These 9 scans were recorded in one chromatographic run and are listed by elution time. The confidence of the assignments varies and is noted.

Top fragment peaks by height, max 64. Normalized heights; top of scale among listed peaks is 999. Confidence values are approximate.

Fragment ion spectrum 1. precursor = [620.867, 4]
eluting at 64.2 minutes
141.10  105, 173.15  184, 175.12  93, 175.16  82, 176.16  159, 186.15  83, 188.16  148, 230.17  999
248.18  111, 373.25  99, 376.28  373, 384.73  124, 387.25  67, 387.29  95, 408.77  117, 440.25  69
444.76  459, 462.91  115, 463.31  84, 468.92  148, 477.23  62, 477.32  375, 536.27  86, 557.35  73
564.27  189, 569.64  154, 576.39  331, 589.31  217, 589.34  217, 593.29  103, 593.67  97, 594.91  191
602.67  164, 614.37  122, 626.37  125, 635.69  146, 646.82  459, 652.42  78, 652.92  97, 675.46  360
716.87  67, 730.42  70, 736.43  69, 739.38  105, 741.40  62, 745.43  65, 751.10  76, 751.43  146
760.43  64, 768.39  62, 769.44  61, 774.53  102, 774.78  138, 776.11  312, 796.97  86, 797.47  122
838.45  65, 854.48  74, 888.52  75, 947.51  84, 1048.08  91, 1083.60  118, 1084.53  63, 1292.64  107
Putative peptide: unassigned

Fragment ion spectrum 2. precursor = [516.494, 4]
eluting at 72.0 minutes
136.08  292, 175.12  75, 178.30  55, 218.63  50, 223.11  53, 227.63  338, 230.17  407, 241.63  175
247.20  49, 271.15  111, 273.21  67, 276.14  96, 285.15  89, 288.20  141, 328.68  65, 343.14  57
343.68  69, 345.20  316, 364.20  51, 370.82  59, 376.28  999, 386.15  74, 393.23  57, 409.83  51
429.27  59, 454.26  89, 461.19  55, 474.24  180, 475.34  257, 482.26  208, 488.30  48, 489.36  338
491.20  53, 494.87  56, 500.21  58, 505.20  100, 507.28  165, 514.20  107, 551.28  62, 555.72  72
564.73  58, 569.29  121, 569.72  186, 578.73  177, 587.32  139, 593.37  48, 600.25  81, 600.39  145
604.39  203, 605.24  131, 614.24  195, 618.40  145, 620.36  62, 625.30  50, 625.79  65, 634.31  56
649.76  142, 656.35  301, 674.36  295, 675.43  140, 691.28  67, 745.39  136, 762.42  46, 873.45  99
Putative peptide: (+229.16)-DHSYQEEAAM(+15.99)ELK(+229.16) with a calcium ion in place of two protons (+37.947 Da) (unlocalised) (strong)
Explained peaks:
136.08  292 imm(Y), 175.12  75 none, 178.30  55 none, 218.63  50 none, 223.11  53 none, 227.63  338 none, 230.17  407 whole tag, 241.63  175 b(2) 2+
247.20  49 none, 271.15  111 none, 273.21  67 none, 276.14  96 b(3)-H2O 2+, 285.15  89 b(3) 2+, 288.20  141 none, 328.68  65 none, 343.14  57 none
343.68  69 none, 345.20  316 b(1), 364.20  51 none, 370.82  59 none, 376.28  999 y(1), 386.15  74 none, 393.23  57 none, 409.83  51 none
429.27  59 none, 454.26  89 y(6) 2+, 461.19  55 none, 474.24  180 none, 475.34  257 none, 482.26  208 b(2), 488.30  48 none, 489.36  338 y(2)
491.20  53 none, 494.87  56 none, 500.21  58 none, 505.20  100 b(6)-H2O 2+, 507.28  165 none, 514.20  107 b(6) 2+, 551.28  62 b(3)-H2O, 555.72  72 none
564.73  58 none, 569.29  121 b(3), 569.72  186 b(7)-H2O 2+, 578.73  177 b(7) 2+, 587.32  139 none, 593.37  48 none, 600.25  81 none, 600.39  145 y(3)-H2O
604.39  203 none, 605.24  131 b(8)-H2O 2+, 614.24  195 b(8) 2+, 618.40  145 y(3), 620.36  62 none, 625.30  50 none, 625.79  65 none, 634.31  56 none
649.76  142 b(9) 2+, 656.35  301 none, 674.36  295 none, 675.43  140 none, 691.28  67 none, 745.39  136 none, 762.42  46 none, 873.45  99 none

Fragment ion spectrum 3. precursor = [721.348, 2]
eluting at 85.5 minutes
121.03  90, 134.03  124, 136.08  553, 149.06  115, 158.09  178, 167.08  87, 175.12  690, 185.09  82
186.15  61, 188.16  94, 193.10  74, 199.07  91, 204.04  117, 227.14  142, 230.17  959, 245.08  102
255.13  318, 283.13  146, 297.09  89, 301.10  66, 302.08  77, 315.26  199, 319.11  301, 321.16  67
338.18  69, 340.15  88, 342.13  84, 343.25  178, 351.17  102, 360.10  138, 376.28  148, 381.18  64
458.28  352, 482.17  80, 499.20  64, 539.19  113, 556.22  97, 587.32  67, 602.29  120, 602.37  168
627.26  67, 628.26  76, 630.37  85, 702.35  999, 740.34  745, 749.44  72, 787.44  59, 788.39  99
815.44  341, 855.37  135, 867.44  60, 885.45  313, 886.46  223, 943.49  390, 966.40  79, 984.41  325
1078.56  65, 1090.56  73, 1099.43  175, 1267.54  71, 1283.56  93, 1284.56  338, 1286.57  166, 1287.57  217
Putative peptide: no reliable match

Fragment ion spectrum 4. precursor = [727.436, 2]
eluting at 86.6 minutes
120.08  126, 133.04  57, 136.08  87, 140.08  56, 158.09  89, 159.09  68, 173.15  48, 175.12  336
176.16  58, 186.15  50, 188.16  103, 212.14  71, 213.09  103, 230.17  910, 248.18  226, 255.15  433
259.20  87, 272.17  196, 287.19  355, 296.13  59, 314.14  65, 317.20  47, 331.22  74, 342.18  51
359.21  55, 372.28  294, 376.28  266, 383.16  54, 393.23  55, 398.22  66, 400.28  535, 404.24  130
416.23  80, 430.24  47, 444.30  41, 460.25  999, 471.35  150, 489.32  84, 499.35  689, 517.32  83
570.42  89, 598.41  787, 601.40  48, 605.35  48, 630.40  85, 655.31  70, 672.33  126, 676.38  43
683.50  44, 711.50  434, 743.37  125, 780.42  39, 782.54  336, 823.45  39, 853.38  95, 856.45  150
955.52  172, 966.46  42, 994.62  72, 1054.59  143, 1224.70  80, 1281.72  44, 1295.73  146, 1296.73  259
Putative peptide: (+229.16)-GLVVIAPDTSPR (very strong)
Explained peaks:
120.08  126 none, 133.04  57 none, 136.08  87 none, 140.08  56 none, 158.09  89 y(1)-NH3, 159.09  68 none, 173.15  48 none, 175.12  336 y(1)
176.16  58 none, 186.15  50 none, 188.16  103 none, 212.14  71 none, 213.09  103 PD internal, 230.17  910 whole tag, 248.18  226 none, 255.15  433 y(2)-NH3
259.20  87 a(1), 272.17  196 y(2), 287.19  355 b(1), 296.13  59 PDT-H2O internal, 314.14  65 PDT internal, 317.20  47 none, 331.22  74 none, 342.18  51 y(3)-NH3
359.21  55 y(3), 372.28  294 a(2), 376.28  266 none, 383.16  54 none, 393.23  55 none, 398.22  66 none, 400.28  535 b(2), 404.24  130 none
416.23  80 none, 430.24  47 none, 444.30  41 none, 460.25  999 y(4), 471.35  150 a(3), 489.32  84 none, 499.35  689 b(3), 517.32  83 none
570.42  89 a(4), 598.41  787 b(4), 601.40  48 none, 605.35  48 none, 630.40  85 none, 655.31  70 y(6)-NH3, 672.33  126 y(6), 676.38  43 none
683.50  44 a(5), 711.50  434 b(5), 743.37  125 y(7), 780.42  39 none, 782.54  336 b(6), 823.45  39 none, 853.38  95 none, 856.45  150 y(8)
955.52  172 y(9), 966.46  42 none, 994.62  72 b(8), 1054.59  143 y(10), 1224.70  80 none, 1281.72  44 none, 1295.73  146 none, 1296.73  259 none

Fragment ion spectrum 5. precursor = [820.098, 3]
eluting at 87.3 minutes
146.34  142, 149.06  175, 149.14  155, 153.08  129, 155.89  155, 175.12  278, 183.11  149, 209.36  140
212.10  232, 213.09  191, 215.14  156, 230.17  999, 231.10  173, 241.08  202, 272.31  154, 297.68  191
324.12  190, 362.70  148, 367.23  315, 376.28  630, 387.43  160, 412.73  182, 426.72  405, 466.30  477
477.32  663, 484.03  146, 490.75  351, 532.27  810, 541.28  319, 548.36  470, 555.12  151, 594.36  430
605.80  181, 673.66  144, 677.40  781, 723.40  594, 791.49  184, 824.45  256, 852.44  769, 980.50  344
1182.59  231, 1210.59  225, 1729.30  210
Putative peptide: (+229.16)-HVQEEQTEVEETIEATK(+229.16) (very strong)
Explained peaks:
146.34  142 none, 149.06  175 none, 149.14  155 none, 153.08  129 none, 155.89  155 none, 175.12  278 none, 183.11  149 none, 209.36  140 none
212.10  232 none, 213.09  191 TE-H2O internal, 215.14  156 TI internal, 230.17  999 whole tag, 231.10  173 TE internal, 241.08  202 none, 272.31  154 none, 297.68  191 b(3) 2+
324.12  190 none, 362.70  148 none, 367.23  315 b(1), 376.28  630 y(1), 387.43  160 none, 412.73  182 none, 426.72  405 b(5) 2+, 466.30  477 b(2)
477.32  663 y(2), 484.03  146 none, 490.75  351 b(6) 2+, 532.27  810 b(7)-H2O 2+, 541.28  319 b(7) 2+, 548.36  470 y(3), 555.12  151 none, 594.36  430 b(3)
605.80  181 b(8) 2+, 673.66  144 none, 677.40  781 y(4), 723.40  594 b(4), 791.49  184 none, 824.45  256 a(5), 852.44  769 b(5), 980.50  344 b(6)
1182.59  231 a(8), 1210.59  225 b(8), 1729.30  210 none

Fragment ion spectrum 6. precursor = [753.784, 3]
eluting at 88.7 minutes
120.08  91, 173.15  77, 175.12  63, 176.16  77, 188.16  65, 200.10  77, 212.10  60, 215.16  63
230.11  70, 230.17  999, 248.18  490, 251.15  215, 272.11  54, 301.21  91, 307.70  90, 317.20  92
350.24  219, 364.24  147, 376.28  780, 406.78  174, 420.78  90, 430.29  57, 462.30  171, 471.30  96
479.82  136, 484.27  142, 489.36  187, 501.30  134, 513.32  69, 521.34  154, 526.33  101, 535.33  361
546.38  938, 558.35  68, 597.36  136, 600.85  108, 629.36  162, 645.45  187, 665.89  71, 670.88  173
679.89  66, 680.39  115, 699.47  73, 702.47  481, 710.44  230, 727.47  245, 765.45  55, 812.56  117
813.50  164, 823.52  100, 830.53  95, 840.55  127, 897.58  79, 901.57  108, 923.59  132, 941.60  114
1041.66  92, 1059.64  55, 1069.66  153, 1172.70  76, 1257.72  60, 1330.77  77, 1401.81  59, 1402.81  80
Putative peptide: (+229.16)-RDILITQMGTAQGVGLK(+229.16) (very strong)
Explained peaks:
120.08  91 none, 173.15  77 none, 175.12  63 none, 176.16  77 none, 188.16  65 none, 200.10  77 AQ internal, 212.10  60 TQ-H2O internal, 215.16  63 none
230.11  70 TQ internal, 230.17  999 whole tag, 248.18  490 none, 251.15  215 b(2) 2+, 272.11  54 none, 301.21  91 none, 307.70  90 b(3) 2+, 317.20  92 none
350.24  219 none, 364.24  147 b(4) 2+, 376.28  780 y(1), 406.78  174 none, 420.78  90 b(5) 2+, 430.29  57 none, 462.30  171 b(6)-H2O 2+, 471.30  96 b(6) 2+
479.82  136 none, 484.27  142 b(2)-NH3, 489.36  187 y(2), 501.30  134 b(2), 513.32  69 none, 521.34  154 none, 526.33  101 b(7)-H2O 2+, 535.33  361 b(7) 2+
546.38  938 y(3), 558.35  68 none, 597.36  136 b(3)-NH3, 600.85  108 b(8) 2+, 629.36  162 b(9) 2+, 645.45  187 y(4), 665.89  71 none, 670.88  173 b(10)-H2O 2+
679.89  66 b(10) 2+, 680.39  115 none, 699.47  73 a(4), 702.47  481 y(5), 710.44  230 b(4)-NH3, 727.47  245 b(4), 765.45  55 none, 812.56  117 a(5)
813.50  164 y(6)-NH3, 823.52  100 b(5)-NH3, 830.53  95 y(6), 840.55  127 b(5), 897.58  79 none, 901.57  108 y(7), 923.59  132 b(6)-H2O, 941.60  114 b(6)
1041.66  92 a(7), 1059.64  55 y(9), 1069.66  153 b(7), 1172.70  76 none, 1257.72  60 b(9), 1330.77  77 none, 1401.81  59 none, 1402.81  80 none

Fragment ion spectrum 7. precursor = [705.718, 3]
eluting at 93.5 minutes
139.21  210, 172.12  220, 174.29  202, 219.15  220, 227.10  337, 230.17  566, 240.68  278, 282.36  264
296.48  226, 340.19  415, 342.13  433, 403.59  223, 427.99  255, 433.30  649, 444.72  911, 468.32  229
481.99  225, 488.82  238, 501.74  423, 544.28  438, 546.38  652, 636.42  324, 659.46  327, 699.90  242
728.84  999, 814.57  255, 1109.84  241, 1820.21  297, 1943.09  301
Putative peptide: (+229.16)-EEREN(+0.98)NLPEDILGK(+229.16) (moderate)
Explained peaks:
139.21  210 none, 172.12  220 none, 174.29  202 none, 219.15  220 none, 227.10  337 none, 230.17  566 whole tag, 240.68  278 none, 282.36  264 none
296.48  226 none, 340.19  415 LPE internal, 342.13  433 PED internal, 403.59  223 none, 427.99  255 none, 433.30  649 y(2), 444.72  911 b(5) 2+, 468.32  229 none
481.99  225 none, 488.82  238 none, 501.74  423 b(6) 2+, 544.28  438 none, 546.38  652 y(3), 636.42  324 none, 659.46  327 y(4), 699.90  242 none
728.84  999 b(10) 2+, 814.57  255 none, 1109.84  241 none, 1820.21  297 none, 1943.09  301 none

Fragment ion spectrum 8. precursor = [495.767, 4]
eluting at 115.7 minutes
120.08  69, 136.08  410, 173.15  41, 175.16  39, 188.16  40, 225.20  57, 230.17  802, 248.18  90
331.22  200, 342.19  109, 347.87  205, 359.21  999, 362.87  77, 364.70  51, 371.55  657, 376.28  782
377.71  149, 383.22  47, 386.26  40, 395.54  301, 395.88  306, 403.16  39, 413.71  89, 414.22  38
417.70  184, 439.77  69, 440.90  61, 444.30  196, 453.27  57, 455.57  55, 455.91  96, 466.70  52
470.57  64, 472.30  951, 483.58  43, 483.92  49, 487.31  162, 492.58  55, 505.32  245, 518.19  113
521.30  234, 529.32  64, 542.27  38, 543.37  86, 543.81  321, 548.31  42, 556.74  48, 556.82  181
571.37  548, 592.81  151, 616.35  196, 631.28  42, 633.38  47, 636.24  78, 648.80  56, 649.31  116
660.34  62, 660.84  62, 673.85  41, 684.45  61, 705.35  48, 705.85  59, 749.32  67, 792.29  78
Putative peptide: (+229.16)-ELVLALYDYQEK(+229.16) and a calcium ion in place of two protons (+37.947 Da), position not fixed by the fragments (strong)
Explained peaks:
120.08  69 none, 136.08  410 imm(Y), 173.15  41 none, 175.16  39 none, 188.16  40 none, 225.20  57 none, 230.17  802 whole tag, 248.18  90 none
331.22  200 a(1), 342.19  109 none, 347.87  205 none, 359.21  999 b(1), 362.87  77 none, 364.70  51 none, 371.55  657 none, 376.28  782 y(1)
377.71  149 none, 383.22  47 none, 386.26  40 none, 395.54  301 none, 395.88  306 none, 403.16  39 none, 413.71  89 none, 414.22  38 none
417.70  184 none, 439.77  69 none, 440.90  61 none, 444.30  196 a(2), 453.27  57 none, 455.57  55 none, 455.91  96 none, 466.70  52 y(5)-NH3 2+
470.57  64 none, 472.30  951 b(2), 483.58  43 none, 483.92  49 none, 487.31  162 y(2)-H2O, 492.58  55 none, 505.32  245 y(2), 518.19  113 none
521.30  234 none, 529.32  64 none, 542.27  38 none, 543.37  86 a(3), 543.81  321 none, 548.31  42 none, 556.74  48 y(6) 2+, 556.82  181 none
571.37  548 b(3), 592.81  151 none, 616.35  196 y(3)-NH3, 631.28  42 none, 633.38  47 y(3), 636.24  78 none, 648.80  56 y(8) 2+, 649.31  116 none
660.34  62 none, 660.84  62 none, 673.85  41 none, 684.45  61 b(4), 705.35  48 y(9) 2+, 705.85  59 y(9) 2+ isotope, 749.32  67 none, 792.29  78 none

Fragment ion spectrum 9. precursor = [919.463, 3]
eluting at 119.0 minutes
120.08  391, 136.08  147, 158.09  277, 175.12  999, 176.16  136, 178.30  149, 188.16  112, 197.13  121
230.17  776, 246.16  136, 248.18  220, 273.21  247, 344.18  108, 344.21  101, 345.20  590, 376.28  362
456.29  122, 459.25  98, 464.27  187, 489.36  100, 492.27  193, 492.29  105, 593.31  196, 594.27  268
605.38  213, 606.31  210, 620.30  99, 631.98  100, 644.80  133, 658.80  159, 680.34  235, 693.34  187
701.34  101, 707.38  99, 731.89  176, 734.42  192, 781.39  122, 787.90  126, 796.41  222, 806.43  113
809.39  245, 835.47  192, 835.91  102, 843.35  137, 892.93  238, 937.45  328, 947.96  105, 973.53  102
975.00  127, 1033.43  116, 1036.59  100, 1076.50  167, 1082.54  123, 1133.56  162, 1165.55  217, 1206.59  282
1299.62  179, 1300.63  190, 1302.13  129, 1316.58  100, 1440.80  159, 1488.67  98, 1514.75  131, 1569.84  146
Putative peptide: (+229.16)-DFTSEQIDEILQNHTEIVFAR with a sodium ion in place of a proton (+21.982 Da); the site is not settled (strong)
Explained peaks:
120.08  391 imm(F), 136.08  147 none, 158.09  277 y(1)-NH3, 175.12  999 y(1), 176.16  136 none, 178.30  149 none, 188.16  112 none, 197.13  121 none
230.17  776 whole tag, 246.16  136 y(2), 248.18  220 none, 273.21  247 none, 344.18  108 TEI internal, 344.21  101 none, 345.20  590 b(1), 376.28  362 none
456.29  122 none, 459.25  98 none, 464.27  187 a(2), 489.36  100 none, 492.27  193 b(2), 492.29  105 y(4), 593.31  196 b(3), 594.27  268 none
605.38  213 y(5), 606.31  210 none, 620.30  99 none, 631.98  100 none, 644.80  133 none, 658.80  159 none, 680.34  235 b(4), 693.34  187 none
701.34  101 none, 707.38  99 none, 731.89  176 none, 734.42  192 y(6), 781.39  122 a(5), 787.90  126 y(13)-NH3 2+, 796.41  222 y(13) 2+, 806.43  113 none
809.39  245 b(5), 835.47  192 y(7), 835.91  102 none, 843.35  137 none, 892.93  238 none, 937.45  328 b(6), 947.96  105 none, 973.53  102 none
975.00  127 none, 1033.43  116 none, 1036.59  100 none, 1076.50  167 b(16) 2+, 1082.54  123 y(18) 2+, 1133.56  162 none, 1165.55  217 b(8), 1206.59  282 y(20) 2+
1299.62  179 none, 1300.63  190 none, 1302.13  129 none, 1316.58  100 b(9), 1440.80  159 y(12), 1488.67  98 none, 1514.75  131 none, 1569.84  146 none

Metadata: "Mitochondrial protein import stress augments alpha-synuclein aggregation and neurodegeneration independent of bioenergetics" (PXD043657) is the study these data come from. Taxon: Mus musculus. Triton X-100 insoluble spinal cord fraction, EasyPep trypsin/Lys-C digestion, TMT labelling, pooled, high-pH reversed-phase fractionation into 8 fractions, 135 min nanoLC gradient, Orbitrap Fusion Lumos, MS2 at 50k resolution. Experimental condition: material: spinal cord, Triton X-100 insoluble fraction; extract: 0.5% Triton X-100 insoluble fraction. Digestion enzyme: trypsin. For these measurements the instrument was Orbitrap Fusion Lumos.